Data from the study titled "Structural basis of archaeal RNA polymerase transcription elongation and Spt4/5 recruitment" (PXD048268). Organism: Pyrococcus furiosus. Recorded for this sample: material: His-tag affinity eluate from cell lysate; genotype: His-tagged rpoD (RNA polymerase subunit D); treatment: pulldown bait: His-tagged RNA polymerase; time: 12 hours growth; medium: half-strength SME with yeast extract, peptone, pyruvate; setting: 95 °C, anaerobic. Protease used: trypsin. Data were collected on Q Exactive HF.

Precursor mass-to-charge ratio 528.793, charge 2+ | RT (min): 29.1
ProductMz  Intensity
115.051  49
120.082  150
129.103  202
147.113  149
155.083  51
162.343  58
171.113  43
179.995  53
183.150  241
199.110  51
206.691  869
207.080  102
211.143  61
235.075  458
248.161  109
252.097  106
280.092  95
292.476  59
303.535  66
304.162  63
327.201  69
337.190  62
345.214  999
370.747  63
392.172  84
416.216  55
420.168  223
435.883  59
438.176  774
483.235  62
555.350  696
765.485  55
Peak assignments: 345.21 y3, 555.35 y5, 235.08 b2, 183.15 int PI-CO, 129.10 y1-H2O, 147.11 y1, 248.16 y2, 207.08 a2, 327.20 y3-H2O, 211.14 int PI, 765.49 y7, 199.11 int PT, 155.08 int GP, 171.11 int PT-CO
Ranking:
1. M(+15.99)SGPIPLPTK (prob. 0.99)
Mods: oxidation on M1
Elemental formula: C47H81N11O14S
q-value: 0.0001
Protein match: Small ribosomal subunit protein uS10 (rps10, P61885)
Position in protein: 34-43
Taxon: Pyrococcus furiosus
Order not shown by the fragments: M1-S2, P4-I5, P6-L7